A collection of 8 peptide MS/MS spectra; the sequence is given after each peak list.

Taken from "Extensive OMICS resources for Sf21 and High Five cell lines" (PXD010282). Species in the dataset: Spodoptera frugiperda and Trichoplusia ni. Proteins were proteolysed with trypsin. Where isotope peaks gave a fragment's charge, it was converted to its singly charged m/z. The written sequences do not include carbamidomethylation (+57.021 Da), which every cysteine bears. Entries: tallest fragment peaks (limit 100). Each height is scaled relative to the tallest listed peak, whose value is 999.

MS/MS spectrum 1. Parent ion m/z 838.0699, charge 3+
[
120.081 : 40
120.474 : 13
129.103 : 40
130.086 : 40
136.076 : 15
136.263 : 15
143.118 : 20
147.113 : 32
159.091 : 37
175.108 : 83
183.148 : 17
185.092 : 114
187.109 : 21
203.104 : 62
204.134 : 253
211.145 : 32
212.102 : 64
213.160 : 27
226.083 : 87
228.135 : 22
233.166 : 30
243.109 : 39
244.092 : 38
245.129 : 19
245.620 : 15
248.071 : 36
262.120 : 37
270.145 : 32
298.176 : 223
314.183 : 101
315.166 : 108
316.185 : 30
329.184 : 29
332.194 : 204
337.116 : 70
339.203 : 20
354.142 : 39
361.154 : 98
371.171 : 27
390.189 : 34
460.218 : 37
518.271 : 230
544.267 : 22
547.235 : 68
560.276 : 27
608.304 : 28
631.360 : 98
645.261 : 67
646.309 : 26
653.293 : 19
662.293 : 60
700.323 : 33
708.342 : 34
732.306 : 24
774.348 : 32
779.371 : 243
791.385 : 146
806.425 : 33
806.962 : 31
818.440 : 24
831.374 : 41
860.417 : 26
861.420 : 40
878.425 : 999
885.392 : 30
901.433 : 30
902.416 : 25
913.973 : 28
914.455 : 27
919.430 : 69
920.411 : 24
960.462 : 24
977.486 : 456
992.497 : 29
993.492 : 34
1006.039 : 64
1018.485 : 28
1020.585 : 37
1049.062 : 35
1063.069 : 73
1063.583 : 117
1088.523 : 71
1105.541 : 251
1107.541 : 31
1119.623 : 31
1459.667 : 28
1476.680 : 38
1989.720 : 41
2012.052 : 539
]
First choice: TTLFNMGTAVENQQVSCLWQGK - 99%
Modifications: only the fixed ones
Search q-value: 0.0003
Source protein: Actin-interacting protein 1 (LOC113501771, A0A7E5WEF2)
Species: Trichoplusia ni
Measured neutral mass: 2511.188 Da
Order not shown by the fragments: F4-M6, G7-V10, E11-Q13
Fragment assignments: {"120.081": "imm(F)", "129.103": "y1-H2O", "130.086": "y1-NH3", "147.113": "y1", "159.091": "imm(W)", "175.108": "a2", "185.092": "b2-H2O", "187.109": "y2-NH3", "203.104": "b2", "204.134": "y2", "226.083": "int(EN-H2O)", "228.135": "int(QV)", "243.109": "int(NQ)", "244.092": "int(EN)", "248.071": "int(SC)", "262.120": "int(FN)", "298.176": "b3-H2O", "314.183": "y3-H2O", "315.166": "y3-NH3", "316.185": "b3", "329.184": "int(GTAV)", "332.194": "y3", "361.154": "int(SCL)", "518.271": "y4", "544.267": "y9-H2O++", "547.235": "int(SCLW)", "560.276": "b5-NH3", "608.304": "y10-H2O++", "631.360": "y5", "708.342": "b6", "774.348": "y6-NH3", "779.371": "y13-H2O++", "791.385": "y6", "860.417": "y7-H2O", "878.425": "y7", "919.430": "b9-H2O", "920.411": "b9-NH3", "960.462": "y8-NH3", "977.486": "y8", "1018.485": "b10-H2O", "1088.523": "y9-NH3", "1105.541": "y9", "1459.667": "y12-NH3", "1476.680": "y12"}

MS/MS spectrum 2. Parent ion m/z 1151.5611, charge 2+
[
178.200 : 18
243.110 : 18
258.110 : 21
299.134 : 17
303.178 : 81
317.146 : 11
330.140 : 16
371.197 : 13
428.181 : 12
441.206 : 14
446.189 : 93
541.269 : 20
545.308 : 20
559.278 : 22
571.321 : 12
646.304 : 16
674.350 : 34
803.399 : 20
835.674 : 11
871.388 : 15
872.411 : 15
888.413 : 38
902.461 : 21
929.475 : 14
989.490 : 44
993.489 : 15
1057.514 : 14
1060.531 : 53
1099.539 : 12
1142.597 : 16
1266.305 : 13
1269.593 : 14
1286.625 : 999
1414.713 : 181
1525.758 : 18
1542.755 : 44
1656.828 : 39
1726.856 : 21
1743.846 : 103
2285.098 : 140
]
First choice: STQELSNQKPEASVEELEQR - 99%
Modifications: none
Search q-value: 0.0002
Source protein: Uncharacterized protein LOC113492280 (LOC113492280, A0A7E5VB63)
Species: Trichoplusia ni
Measured neutral mass: 2301.108 Da
Order not shown by the fragments: S1-T2, P10-E11, L17-E18, Q19-R20
Fragment assignments: {"243.110": "int(NQ)", "258.110": "int(QE)", "299.134": "b3-H2O", "303.178": "y2", "317.146": "b3", "330.140": "int(SNQ)", "428.181": "b4-H2O", "446.189": "b4", "541.269": "b5-H2O", "545.308": "y4", "559.278": "b5", "646.304": "b6", "674.350": "y5", "803.399": "y6", "871.388": "b8-NH3", "888.413": "b8", "902.461": "y7", "989.490": "y8", "993.489": "y17++", "1057.514": "y18++", "1060.531": "y9", "1099.539": "y19-NH3++", "1269.593": "y11-NH3", "1286.625": "y11", "1414.713": "y12", "1525.758": "y13-NH3", "1542.755": "y13", "1656.828": "y14", "1726.856": "y15-NH3", "1743.846": "y15"}

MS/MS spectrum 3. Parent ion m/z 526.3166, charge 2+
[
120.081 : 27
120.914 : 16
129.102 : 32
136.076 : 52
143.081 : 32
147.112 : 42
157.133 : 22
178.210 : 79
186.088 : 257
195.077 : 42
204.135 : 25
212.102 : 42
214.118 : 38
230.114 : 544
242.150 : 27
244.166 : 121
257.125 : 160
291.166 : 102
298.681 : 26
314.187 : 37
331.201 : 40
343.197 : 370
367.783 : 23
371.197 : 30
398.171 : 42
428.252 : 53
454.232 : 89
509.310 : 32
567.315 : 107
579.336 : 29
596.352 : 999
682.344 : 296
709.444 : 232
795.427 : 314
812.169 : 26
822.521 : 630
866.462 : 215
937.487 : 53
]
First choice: TQLIPNLPR - 90%
Modifications: none
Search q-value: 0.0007
Source protein: Uncharacterized protein LOC113504920 (LOC113504920, A0A7E5WSF7)
Species: Trichoplusia ni
Measured neutral mass: 1050.619 Da
Order not shown by the fragments: T1-Q2, P5-R9
Fragment assignments: {"212.102": "b2-H2O", "230.114": "b2", "242.150": "int(QL)", "298.681": "y5++", "343.197": "b3", "596.352": "y5", "822.521": "y7"}

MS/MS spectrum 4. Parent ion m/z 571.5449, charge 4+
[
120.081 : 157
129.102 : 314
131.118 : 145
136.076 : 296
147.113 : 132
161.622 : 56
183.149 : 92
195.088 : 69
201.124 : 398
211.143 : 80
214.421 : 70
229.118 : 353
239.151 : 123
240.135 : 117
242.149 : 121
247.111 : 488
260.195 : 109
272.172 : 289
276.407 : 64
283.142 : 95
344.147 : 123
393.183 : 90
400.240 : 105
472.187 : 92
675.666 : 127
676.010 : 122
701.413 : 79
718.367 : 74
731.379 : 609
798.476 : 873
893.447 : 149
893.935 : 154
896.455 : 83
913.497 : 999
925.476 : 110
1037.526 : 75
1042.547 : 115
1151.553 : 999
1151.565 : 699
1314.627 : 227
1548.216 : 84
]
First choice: LQQKPINFYPEGHPMNELK - 90%
Modifications: none
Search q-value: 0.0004
Source protein: RNA-binding protein 41-like (LOC113500357, A0A7E5W8X2)
Species: Trichoplusia ni
Measured neutral mass: 2282.150 Da
Order not shown by the fragments: L1-Q2, Q3-K4, P5-F8, P10-H13, P14-E17
Fragment assignments: {"120.081": "imm(F)", "129.102": "y1-H2O", "136.076": "imm(Y)", "147.113": "y1", "242.149": "b2", "260.195": "y2", "472.187": "int(PMNE)", "731.379": "y6", "893.447": "y15++", "1151.553": "y10", "1314.627": "y11"}

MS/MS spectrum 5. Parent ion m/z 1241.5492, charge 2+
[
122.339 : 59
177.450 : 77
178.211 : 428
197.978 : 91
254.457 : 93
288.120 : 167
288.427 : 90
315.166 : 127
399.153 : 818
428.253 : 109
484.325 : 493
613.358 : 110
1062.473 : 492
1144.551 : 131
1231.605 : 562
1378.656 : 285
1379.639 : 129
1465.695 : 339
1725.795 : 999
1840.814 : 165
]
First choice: TDAAPGEDPYSFSSDEEAEPVLR - 90%
Modifications: none
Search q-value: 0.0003
Source protein: DNA replication licensing factor MCM3 (LOC113493407, A0A7E5VFW3)
Species: Trichoplusia ni
Measured neutral mass: 2481.084 Da
Order not shown by the fragments: T1-A3, P5-E7, P9-Y10, F12-S13, S14-A18, P20-R23
Fragment assignments: {"288.120": "b3", "399.153": "int(PGED)", "484.325": "y4", "613.358": "y5", "1062.473": "y19++", "1144.551": "y10", "1378.656": "y12", "1465.695": "y13", "1725.795": "y15", "1840.814": "y16"}

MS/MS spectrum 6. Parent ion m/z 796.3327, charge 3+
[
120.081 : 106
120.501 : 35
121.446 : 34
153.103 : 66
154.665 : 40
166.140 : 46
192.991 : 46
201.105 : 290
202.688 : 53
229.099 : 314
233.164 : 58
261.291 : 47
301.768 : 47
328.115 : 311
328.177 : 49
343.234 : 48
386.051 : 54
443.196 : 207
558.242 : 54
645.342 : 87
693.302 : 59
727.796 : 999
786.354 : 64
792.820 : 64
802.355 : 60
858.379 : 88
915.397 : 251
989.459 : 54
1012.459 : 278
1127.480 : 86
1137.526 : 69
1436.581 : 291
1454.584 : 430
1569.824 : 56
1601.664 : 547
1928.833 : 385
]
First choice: DDPMVDLFPDDDHDDNRNNK - 90%
Modifications: none
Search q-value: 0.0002
Measured neutral mass: 2385.976 Da
Order not shown by the fragments: D1-P3, D6-L7, P9-D11, H13-D15, N16-K20
Fragment assignments: {"120.081": "imm(F)", "201.105": "int(PM-CO)", "229.099": "int(PM)", "328.115": "b3", "443.196": "int(DPMV)", "645.342": "y5", "727.796": "y12++", "792.820": "y13-NH3++", "858.379": "y7-NH3", "915.397": "y15++", "1012.459": "y8", "1127.480": "y9", "1436.581": "y12-H2O", "1454.584": "y12", "1601.664": "y13", "1928.833": "y16"}

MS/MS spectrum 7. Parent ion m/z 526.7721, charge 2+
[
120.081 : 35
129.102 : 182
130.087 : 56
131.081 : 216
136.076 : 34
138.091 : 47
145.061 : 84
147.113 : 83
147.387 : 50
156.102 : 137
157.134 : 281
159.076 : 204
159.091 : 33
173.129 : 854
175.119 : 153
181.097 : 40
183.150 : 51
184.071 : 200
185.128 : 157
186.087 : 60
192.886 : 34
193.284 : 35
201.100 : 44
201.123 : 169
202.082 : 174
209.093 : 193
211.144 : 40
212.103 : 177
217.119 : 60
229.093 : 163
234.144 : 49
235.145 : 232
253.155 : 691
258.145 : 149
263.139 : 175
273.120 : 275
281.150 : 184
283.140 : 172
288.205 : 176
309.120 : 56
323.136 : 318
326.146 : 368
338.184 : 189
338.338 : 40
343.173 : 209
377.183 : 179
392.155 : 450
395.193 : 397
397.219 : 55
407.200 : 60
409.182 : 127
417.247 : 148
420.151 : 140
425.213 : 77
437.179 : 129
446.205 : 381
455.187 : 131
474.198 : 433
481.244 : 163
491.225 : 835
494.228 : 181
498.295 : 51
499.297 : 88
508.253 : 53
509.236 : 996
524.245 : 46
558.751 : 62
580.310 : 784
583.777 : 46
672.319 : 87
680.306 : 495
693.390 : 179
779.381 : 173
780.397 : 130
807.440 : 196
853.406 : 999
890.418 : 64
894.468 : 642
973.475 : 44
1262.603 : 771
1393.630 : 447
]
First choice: SASNIYEIR - 99%
Modifications: none
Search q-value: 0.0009
Source protein: Protein NipSnap (LOC113502831, A0A7E5WI40)
Species: Trichoplusia ni
Measured neutral mass: 1051.530 Da
Order not shown by the fragments: S1-A2
Fragment assignments: {"131.081": "a2", "136.076": "imm(Y)", "159.076": "b2", "175.119": "y1", "288.205": "y2", "417.247": "y3", "580.310": "y4", "693.390": "y5", "807.440": "y6", "894.468": "y7"}

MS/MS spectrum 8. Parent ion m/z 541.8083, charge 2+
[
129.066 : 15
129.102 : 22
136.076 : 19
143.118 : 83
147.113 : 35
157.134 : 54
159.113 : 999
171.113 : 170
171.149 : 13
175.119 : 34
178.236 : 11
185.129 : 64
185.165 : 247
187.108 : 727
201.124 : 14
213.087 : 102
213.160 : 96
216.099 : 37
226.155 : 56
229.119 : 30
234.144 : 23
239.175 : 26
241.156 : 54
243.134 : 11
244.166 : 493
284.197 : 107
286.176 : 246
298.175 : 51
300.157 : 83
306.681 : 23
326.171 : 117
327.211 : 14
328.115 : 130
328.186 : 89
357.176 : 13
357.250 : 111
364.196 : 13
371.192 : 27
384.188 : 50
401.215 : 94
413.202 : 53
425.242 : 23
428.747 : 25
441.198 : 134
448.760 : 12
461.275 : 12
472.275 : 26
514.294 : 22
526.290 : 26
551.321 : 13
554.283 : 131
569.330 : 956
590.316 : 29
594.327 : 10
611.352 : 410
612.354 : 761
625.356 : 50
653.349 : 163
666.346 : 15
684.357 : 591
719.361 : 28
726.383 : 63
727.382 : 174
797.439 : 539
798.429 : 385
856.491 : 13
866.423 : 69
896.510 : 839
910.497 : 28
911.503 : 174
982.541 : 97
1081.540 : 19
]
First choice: SVVIDPDIPK - 99%
Modifications: none
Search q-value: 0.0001
Measured neutral mass: 1081.602 Da
Order not shown by the fragments: S1-V2
Fragment assignments: {"129.102": "y1-H2O", "147.113": "y1", "159.113": "a2", "185.165": "int(VI-CO)", "187.108": "b2", "201.124": "int(ID-CO)", "213.087": "int(DP)", "213.160": "int(VI)", "226.155": "y2-H2O", "229.119": "int(ID)", "244.166": "y2", "286.176": "b3", "326.171": "int(IDP)", "328.115": "int(DPD)", "328.186": "int(VID)", "357.250": "y3", "425.242": "int(VIDP)", "441.198": "int(IDPD)", "448.760": "y8++", "472.275": "y4", "551.321": "y5-H2O", "569.330": "y5", "666.346": "y6-H2O", "684.357": "y6", "797.439": "y7", "896.510": "y8"}